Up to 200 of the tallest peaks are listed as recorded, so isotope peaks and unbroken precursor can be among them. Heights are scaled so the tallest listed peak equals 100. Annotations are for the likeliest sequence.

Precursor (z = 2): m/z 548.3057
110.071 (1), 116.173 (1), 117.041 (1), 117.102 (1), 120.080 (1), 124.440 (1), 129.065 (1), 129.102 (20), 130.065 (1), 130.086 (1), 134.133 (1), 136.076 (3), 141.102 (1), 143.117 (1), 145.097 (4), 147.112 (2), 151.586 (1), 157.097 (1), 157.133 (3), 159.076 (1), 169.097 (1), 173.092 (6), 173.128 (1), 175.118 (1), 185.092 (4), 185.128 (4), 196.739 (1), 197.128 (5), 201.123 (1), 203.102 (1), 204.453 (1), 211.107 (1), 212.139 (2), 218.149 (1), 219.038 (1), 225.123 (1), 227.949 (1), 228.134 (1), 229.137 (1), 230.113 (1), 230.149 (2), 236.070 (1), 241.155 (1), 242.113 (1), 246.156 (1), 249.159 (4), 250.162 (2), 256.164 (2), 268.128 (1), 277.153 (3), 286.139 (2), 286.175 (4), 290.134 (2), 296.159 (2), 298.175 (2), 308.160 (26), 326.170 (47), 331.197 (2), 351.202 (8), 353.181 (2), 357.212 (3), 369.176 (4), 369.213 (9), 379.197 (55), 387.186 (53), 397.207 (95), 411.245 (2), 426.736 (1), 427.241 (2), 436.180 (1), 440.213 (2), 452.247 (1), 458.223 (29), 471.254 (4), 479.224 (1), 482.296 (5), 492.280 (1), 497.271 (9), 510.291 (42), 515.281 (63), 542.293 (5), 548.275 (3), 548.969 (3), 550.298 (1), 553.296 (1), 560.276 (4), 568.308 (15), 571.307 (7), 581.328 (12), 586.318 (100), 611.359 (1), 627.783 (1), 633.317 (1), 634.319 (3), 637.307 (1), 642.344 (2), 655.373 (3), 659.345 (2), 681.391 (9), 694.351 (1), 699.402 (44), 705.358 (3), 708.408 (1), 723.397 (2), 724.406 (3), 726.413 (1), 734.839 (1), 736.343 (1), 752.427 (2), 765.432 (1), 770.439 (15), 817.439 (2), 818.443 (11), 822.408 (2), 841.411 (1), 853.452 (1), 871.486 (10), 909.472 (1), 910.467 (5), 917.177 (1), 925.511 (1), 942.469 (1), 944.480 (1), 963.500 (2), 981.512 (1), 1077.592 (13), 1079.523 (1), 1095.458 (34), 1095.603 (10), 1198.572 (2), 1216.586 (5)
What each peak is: 147.112 [y1], 397.207 [y3], 185.128 [b2], 256.164 [b3], 571.307 [b6], 699.402 [b7], 129.102 [y1-H2O], 130.086 [y1-NH3], 379.197 [y3-H2O], 553.296 [b6-H2O], 681.391 [b7-H2O], 157.133 [a2], 1095.603 [p], 387.186 [int AIDS], 136.076 [Imm-Y]
Peptide call: AIAIDSKYSK
P(correct): 0.75
Other candidates: none in contention
Observed mass: 1094.597 Da

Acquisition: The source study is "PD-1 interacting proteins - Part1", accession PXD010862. Sample source (organism): Mus musculus. The protease used was trypsin. MS/MS acquired on Orbitrap Fusion Lumos. Processing: isotope clusters collapsed and converted to charge 1; other peaks left as measured.